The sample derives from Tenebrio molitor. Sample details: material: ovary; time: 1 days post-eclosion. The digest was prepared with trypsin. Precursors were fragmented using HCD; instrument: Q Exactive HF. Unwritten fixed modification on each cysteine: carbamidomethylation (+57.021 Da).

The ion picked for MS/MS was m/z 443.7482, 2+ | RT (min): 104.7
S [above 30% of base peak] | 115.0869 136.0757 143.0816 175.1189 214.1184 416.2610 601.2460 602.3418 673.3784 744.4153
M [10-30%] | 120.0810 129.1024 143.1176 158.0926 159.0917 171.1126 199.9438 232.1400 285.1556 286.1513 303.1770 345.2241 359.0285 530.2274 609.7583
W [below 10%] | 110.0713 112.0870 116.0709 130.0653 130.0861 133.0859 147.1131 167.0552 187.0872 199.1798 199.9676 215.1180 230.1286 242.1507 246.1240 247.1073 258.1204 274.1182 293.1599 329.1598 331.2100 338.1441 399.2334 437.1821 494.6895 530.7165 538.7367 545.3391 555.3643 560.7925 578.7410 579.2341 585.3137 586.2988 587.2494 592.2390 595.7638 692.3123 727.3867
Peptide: (carb)-VAAWLQR
ID confidence: strong
Mods: carbamylation on the N-terminus | Elemental formula: C40H63N13O10 | Precursor error: -0.3 ppm | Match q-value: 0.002 | Precursor neutral mass: 885.482 Da | Order not fixed by the main ion series: none
Fragment ions: 112.0870 R-NH3 immonium, 115.0869 a1, 143.0816 b1, 158.0926 y1-NH3, 159.0917 W immonium, 175.1189 y1, 214.1184 b2, 242.1507 int(LQ), 285.1556 b3, 286.1513 y2-NH3, 293.1599 y4-NH3^2+, 303.1770 y2, 329.1598 int(AAW), 399.2334 y3-NH3, 416.2610 y3, 585.3137 y4-NH3, 602.3418 y4, 673.3784 y5, 727.3867 y6-NH3, 744.4153 y6